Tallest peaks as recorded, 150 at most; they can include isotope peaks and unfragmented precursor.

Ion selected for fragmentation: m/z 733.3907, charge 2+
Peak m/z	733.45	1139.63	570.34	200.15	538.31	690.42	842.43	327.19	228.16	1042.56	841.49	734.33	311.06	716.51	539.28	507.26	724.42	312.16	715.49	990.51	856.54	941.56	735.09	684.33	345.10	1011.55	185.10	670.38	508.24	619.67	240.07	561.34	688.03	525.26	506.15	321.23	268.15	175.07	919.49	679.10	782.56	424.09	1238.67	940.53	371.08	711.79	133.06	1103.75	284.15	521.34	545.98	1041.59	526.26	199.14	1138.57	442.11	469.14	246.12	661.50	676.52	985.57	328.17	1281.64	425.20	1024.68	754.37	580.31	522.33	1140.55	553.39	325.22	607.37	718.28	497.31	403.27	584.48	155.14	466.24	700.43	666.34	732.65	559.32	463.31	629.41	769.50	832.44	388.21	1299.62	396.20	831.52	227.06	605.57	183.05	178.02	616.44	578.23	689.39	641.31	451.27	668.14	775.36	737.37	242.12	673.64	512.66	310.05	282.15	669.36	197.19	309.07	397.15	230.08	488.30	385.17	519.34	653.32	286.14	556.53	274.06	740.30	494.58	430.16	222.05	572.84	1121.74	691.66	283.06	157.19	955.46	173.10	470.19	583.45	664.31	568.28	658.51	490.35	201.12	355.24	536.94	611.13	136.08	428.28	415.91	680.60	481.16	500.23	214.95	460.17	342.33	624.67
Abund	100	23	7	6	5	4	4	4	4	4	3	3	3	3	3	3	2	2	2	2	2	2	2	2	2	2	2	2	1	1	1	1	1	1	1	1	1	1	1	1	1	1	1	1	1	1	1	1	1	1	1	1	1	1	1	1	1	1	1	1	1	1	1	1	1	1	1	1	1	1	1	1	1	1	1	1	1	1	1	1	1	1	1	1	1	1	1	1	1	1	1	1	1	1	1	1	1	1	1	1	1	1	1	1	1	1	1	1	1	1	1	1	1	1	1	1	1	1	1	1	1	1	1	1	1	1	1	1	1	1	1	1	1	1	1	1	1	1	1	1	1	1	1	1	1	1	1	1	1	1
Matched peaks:
y1	185.10
y2	321.23
y4	507.26
y5	670.38
y6	769.50
y7	856.54
y8	985.57
y9	1042.56
y10	1139.63
y10²⁺	570.34
y11	1238.67
b2	228.16
b3	327.19
b12	1281.64
y5-NH3	653.32
b5-H2O	463.31
b9-H2O	941.56
a2	200.15
precursor-H2O²⁺	724.42
immonium Y	136.08
y10 iso1	1140.55
Peptide call: NLVPGESVYGEK[+8.0142]R[+10.0083]
Conf.: near certain, 99%
Not ruled out: none found
Modifications: a heavy SILAC label on K12 and a heavy SILAC label on R13
Elemental formula: C51[13C]12H102N12[15N]6O21
Organism: Homo sapiens
Neutral mass: 1464.767 Da

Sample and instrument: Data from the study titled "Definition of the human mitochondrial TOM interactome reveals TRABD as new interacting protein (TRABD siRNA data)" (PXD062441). The sample was taken from Homo sapiens. Conditions of this sample: strain: HEK293 Flp-In T-REx; material: whole cell lysate; medium: SILAC DMEM high glucose with 10% dialyzed FBS; time: 72 h after siRNA transfection; silac mix: TRABD siRNA versus non-targeting siRNA. The proteins underwent trypsin digestion. The measurements used Orbitrap Ascend as the mass spectrometer and HCD for fragmentation. The fragment scans are low resolution (about ±0.5 m/z).